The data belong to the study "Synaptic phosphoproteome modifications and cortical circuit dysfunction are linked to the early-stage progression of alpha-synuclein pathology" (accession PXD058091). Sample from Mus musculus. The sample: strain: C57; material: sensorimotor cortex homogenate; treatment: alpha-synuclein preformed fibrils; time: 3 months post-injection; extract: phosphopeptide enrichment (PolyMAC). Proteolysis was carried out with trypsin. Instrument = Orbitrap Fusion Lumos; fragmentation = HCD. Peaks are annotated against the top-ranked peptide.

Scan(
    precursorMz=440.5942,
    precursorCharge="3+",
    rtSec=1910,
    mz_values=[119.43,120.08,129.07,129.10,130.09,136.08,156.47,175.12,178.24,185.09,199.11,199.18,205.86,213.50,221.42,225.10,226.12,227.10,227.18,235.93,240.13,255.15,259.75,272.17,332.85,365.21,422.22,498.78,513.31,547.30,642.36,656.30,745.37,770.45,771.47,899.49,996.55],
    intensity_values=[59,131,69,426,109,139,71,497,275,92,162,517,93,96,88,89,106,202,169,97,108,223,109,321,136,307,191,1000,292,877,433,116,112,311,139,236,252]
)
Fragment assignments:
- 129.07: int(GA)
- 175.12: y1
- 199.11: int(PE-28)
- 199.18: a2
- 227.10: int(PE)
- 227.18: b2
- 255.15: y2-17
- 272.17: y2
- 332.85: y9^3
- 365.21: y10^3
- 498.78: y9^2
- 513.31: y5
- 547.30: y10^2
- 642.36: y6
- 770.45: y7
- 899.49: y8
- 996.55: y9
Candidate: ILPPEKEGALPR - near certain
PTMs: none; Molecular formula: C60H102N16O17; Theoretical neutral mass: 1318.7609 Da; Explained intensity: 69%; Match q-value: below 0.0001; Residues the ladder does not order: G8-L10